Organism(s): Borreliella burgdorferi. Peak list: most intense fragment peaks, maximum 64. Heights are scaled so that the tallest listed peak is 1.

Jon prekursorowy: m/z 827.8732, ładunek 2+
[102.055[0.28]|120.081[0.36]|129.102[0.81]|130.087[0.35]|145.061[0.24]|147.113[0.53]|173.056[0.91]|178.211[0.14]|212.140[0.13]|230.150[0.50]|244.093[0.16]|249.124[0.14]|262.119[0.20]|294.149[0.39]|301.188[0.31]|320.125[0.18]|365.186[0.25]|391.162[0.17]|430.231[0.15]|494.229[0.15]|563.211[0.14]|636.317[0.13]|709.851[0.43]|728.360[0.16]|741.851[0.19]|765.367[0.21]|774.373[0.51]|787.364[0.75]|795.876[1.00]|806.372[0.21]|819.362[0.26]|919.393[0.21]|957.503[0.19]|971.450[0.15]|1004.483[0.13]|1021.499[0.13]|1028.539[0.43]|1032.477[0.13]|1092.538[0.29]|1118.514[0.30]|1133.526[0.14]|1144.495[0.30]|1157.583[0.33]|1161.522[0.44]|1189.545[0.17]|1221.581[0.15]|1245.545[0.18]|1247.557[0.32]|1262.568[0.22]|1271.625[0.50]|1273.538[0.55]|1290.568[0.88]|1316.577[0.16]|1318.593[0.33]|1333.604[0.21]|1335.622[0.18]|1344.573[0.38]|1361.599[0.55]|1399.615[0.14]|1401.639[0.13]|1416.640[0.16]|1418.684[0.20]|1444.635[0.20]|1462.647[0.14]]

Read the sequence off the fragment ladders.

The 2+ precursor ion, m/z 827.8732, has neutral mass 1653.732 Da.

y ladder as read from the C-terminus, with water plus a proton (19.018) as the base:
y1 147.113: +128.095 = K
y2 294.149: +147.036 = M(+15.99)
y3 365.186: +71.037 = A
y4 494.229: +129.043 = E
y? 1021.499: +527.270 = a gap, not read here
y? 1092.538: +71.039 = A
y? 1221.581: +129.043 = E
Beyond the last y ion, up to the whole peptide (MH+): 433.16 = a gap, not read here

The b series goes from the N-terminus, and its starting value is a proton (1.007):
b? 919.393: +918.386 = a gap, not read here
b? 1032.477: +113.084 = L/I
b? 1161.522: +129.045 = E
b? 1361.599: +200.077 = a gap consistent with A + E
Taking water and the last b ion from MH+ leaves 275.13 = a gap consistent with F + Q, or K + M(+15.99)

Between the cleavages of b 919.393 and y 1021.499, by the precursor mass: 285.15 = a gap consistent with E + R, or V + W

So far the sequence reads [433.16 Da]EA[285.15 Da]LEEAM(+15.99)K, with masses in place of the unread parts. I and L are not distinguished.

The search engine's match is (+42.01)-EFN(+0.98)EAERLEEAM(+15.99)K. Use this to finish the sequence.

(+42.01)-EFN(+0.98) accounts for the 433.16 gap (calc. 433.149).
ER accounts for the 285.15 gap (calc. 285.144).
Calculated mass 1653.719 Da; observed 1653.732 Da.

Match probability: 90%
Assigned peaks:
  102.055 imm E
  120.081 imm F
  129.102 y1-H2O+
  130.087 y1-NH3+
  147.113 y1+
  230.150 y2-CH4SO+
  294.149 y2+
  301.188 y3-CH4SO+
  365.186 y3+
  430.231 y4-CH4SO+
  494.229 y4+
  795.876 precursor-CH4SO++
  819.362 precursor-NH3++
  919.393 b7+
  957.503 y8-CH4SO+
  1004.483 y8-NH3+
  1021.499 y8+
  1028.539 y9-CH4SO+
  1032.477 b8+
  1092.538 y9+
  1133.526 a9+
  1144.495 b9-NH3+
  1157.583 y10-CH4SO+
  1161.522 b9+
  1221.581 y10+
  1273.538 b10-NH3+
  1318.593 y11-H2O+
  1333.604 a11+
  1344.573 b11-NH3+
  1361.599 b11+
  1444.635 b12-CH4SO+